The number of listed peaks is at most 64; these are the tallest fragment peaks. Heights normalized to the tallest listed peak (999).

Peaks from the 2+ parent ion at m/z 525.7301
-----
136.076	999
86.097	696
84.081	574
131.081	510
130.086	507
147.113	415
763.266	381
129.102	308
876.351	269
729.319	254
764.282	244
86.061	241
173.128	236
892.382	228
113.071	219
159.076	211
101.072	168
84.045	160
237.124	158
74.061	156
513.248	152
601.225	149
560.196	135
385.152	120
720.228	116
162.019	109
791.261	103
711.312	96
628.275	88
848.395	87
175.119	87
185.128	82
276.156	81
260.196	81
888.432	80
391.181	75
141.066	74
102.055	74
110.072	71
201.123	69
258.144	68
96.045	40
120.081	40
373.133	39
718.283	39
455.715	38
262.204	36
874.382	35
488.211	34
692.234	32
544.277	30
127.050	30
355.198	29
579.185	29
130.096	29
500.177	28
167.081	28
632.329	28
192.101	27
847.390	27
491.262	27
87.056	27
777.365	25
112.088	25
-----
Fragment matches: T immonium = 74.061; K-NH3 immonium = 84.081; L/I immonium = 86.097; y1-H2O = 129.102; y1-NH3 = 130.086; a2 = 131.081; Y immonium = 136.076; b2-H2O = 141.066; y1 = 147.113; b2 = 159.076; internal AI = 185.128; y2 = 260.196; y8-H2O++ = 488.211; y4 = 491.262; b5 = 560.196; y5 = 628.275; a6 = 692.234; y6-H2O = 711.312; b6 = 720.228; y6 = 729.319; a7 = 763.266; b7 = 791.261; y7-H2O = 874.382; y7 = 892.382
Interpretation: GTYTDC[+57.0215]AIK and a sodium ion in place of a proton (+21.982 Da), position not fixed by the fragments
Match probability: 90%
From protein: Collagen alpha-1(VI) chain (COL6A1, P12109) | Residues: 126-134

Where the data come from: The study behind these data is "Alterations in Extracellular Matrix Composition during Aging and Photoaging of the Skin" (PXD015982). The sample originates from Homo sapiens. Experimental condition: material: skin, hip. Proteolytic enzyme: trypsin. Instrument = LTQ Orbitrap Velos.